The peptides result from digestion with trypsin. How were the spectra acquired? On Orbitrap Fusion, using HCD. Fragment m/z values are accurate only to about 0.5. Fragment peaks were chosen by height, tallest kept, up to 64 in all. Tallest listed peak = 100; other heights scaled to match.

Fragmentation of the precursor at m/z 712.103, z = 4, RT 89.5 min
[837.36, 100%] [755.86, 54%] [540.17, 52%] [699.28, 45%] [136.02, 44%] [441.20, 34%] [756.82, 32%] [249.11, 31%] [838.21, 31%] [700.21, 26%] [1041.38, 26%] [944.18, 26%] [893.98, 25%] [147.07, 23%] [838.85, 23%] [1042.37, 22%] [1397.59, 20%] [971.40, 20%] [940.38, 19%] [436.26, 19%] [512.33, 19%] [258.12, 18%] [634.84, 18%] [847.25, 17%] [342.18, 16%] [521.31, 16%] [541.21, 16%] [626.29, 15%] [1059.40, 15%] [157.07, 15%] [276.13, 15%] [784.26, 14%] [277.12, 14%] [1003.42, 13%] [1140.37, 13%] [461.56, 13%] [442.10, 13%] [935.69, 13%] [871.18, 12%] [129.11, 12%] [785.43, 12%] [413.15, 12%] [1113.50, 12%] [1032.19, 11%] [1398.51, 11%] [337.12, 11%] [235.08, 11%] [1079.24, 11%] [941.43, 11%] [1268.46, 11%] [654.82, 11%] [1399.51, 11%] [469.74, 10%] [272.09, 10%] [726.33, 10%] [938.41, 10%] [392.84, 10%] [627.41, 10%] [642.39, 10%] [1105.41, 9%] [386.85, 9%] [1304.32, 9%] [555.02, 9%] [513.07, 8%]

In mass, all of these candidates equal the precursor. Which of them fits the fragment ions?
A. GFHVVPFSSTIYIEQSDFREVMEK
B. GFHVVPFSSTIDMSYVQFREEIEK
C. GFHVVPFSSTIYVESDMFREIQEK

Chosen: A (GFHVVPFSSTIYIEQSDFREVMEK). Matched fragment ions of the b and y series: 22 for A, 14 for B and 16 for C.

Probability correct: 0.99
Peak assignments:
129.11	y1-H2O+
136.02	Imm-Y
147.07	y1+
258.12	y2-H2O+
276.13	y2+
342.18	b3+
392.84	b7++
413.15	a4+
436.26	b8++
441.20	b4+
442.10	b4+ iso1
469.74	y7++
540.17	b5+
541.21	b5+ iso1
634.84	y10++
699.28	y11++
755.86	y12++
784.26	b7+
837.36	y13++
893.98	y14++
938.41	y7+
940.38	b9-H2O+
941.43	b9-H2O+ iso1
1041.38	b10-H2O+
1042.37	b10-H2O+ iso1
1059.40	b10+
1140.37	y9+
1268.46	y10+
1397.59	y11+
1398.51	y11+ iso1